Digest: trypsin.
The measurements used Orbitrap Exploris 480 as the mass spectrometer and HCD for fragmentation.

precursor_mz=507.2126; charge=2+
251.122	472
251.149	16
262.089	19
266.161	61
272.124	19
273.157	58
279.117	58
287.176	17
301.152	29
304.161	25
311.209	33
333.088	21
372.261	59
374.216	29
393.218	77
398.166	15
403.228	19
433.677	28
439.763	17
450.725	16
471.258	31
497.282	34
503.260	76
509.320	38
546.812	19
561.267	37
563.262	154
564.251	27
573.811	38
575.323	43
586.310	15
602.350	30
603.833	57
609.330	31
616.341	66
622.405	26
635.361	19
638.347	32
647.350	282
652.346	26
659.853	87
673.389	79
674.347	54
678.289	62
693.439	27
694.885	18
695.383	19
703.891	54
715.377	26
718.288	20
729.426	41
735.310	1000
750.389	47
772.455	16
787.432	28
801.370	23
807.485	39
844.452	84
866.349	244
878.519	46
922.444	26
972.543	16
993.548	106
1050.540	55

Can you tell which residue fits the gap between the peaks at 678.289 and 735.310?
Delta = 57.021; match: glycine (G) (residue mass 57.021).

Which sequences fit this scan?
1) FMGDC[Carbamidomethyl]VER, probability 0.99

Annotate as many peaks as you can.
y2 +ER 304.161 | y3 +V 403.228 | y4 +C[Carbamidomethyl] 563.262 | y5 +D 678.289 | y6 +G 735.310 | y7 +M 866.349 | y7²⁺ 433.677 | b2 +FM 279.117 | y6-NH3 718.288 | a2 251.122 | int(GDC[Carbamidomethyl]) 333.088
Likely interfering peptide: AQTASSKDLLEQAR (3+, m/z 506.60): b3 301.152 | y3 374.216 | y4 503.260 | y5 616.341 | b7 674.347 | y6 729.426 | y7 844.452 | y8 972.543